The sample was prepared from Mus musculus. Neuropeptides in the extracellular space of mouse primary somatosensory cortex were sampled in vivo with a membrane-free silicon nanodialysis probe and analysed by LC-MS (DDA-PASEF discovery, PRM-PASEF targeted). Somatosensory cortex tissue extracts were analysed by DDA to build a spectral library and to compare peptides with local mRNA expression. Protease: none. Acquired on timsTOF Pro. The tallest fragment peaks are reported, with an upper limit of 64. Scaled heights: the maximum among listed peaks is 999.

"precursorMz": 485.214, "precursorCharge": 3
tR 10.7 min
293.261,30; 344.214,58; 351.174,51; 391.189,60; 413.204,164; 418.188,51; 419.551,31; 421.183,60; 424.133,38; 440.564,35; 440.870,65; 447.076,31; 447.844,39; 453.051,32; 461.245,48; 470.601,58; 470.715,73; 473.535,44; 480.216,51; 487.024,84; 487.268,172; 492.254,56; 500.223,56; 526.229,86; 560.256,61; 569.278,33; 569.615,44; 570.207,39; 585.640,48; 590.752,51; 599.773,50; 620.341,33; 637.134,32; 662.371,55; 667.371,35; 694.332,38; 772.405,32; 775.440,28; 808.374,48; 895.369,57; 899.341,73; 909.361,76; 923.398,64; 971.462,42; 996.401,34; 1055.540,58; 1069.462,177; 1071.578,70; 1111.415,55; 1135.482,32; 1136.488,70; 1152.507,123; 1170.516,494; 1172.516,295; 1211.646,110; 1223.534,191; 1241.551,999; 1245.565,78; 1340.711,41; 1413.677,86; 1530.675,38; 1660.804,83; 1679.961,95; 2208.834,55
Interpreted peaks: 421.183 y3 +MDR | 413.204 y6²⁺ +TFR | 470.715 y7²⁺ +D | 1069.462 y8 +E | 1170.516 y9 +T | 1241.551 y10 +A | 560.256 y4-NH3 | 808.374 y6-NH3 | 923.398 y7-NH3 | 526.229 y8-H2O²⁺ | 1152.507 y9-H2O | 1223.534 y10-H2O
Peptide call: DPATEDTFRMDR
Confidence: 0.99
Alternative assignments: none close
Modifications: none | Chemical formula: C59H92N18O23S | Calculated mass: 1452.6303 Da | Observed mass: 1452.620 Da | Residues the ladder does not order: D1-P2, T7-R9, M10-R12